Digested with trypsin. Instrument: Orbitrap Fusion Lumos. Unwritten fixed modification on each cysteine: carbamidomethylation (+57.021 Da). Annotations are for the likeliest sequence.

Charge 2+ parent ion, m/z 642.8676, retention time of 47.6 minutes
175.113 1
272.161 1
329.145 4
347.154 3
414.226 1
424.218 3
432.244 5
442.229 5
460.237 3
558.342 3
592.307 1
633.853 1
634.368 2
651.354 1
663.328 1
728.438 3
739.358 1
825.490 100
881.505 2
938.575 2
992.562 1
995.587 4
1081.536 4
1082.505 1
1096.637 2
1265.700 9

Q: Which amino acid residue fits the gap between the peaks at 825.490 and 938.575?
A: Taking the difference yields 113.085, in agreement with leucine or isoleucine (L/I), residue mass 113.084.

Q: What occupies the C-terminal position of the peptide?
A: Arginine, R.

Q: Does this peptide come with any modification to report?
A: The answer is no.

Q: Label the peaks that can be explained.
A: 728.438 y_7 | 825.490 y_8 | 938.575 y_9 | 995.587 y_10 | 1096.637 y_11 | 347.154 b_4 | 460.237 b_5 | 329.145 b_4-H2O | 442.229 b_5-H2O | 432.244 a_5 | 633.853 precursor-H2O++ | 272.161 int. TGL

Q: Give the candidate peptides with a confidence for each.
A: TSTGLPGLAAQIR, probability 0.99

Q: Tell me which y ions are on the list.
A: y7, y8, y9, y10 and y11.

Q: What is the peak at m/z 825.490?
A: The peak at m/z 825.490 is assigned to y_8, which represents the last 8 residues (PGLAAQIR), charge 1+.